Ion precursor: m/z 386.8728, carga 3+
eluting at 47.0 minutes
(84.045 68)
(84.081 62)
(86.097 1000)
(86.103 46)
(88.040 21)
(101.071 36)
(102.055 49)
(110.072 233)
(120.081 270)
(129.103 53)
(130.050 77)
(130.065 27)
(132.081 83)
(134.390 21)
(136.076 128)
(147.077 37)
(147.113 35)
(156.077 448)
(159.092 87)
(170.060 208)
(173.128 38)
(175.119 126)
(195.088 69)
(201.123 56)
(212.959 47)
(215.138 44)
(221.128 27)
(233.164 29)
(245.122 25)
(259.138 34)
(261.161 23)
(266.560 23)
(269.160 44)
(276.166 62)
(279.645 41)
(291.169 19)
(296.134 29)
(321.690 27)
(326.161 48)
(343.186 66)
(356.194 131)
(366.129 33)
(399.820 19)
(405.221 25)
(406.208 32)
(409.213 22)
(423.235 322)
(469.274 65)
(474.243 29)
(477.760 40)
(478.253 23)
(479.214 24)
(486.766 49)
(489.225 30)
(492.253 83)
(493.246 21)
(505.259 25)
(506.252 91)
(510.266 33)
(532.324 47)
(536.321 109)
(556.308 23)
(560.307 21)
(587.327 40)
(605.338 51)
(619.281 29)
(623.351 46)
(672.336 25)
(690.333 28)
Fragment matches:
86.097	Imm-L/I
156.077	y1
110.072	Imm-H
356.194	y3
136.076	Imm-Y
506.252	b3
159.092	Imm-W
343.186	b2
469.274	y4
201.123	int(SL)
486.766	y8 2+
326.161	b2-NH3
269.160	y2
477.760	y8-H2O 2+
173.128	int(SL-CO)
489.225	b3-NH3
690.333	b5
478.253	a3
556.308	y5
Best match: WRYPSLSLH (50%); alternatively WRYPSLSIH (50%)
The I/L forms fit the peaks equally well.
Neutral mass: 1157.597 Da

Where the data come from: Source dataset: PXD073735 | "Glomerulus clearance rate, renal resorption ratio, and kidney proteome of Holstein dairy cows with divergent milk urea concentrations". The material is from Bos taurus. Protease: trypsin. Acquired on Q Exactive HF.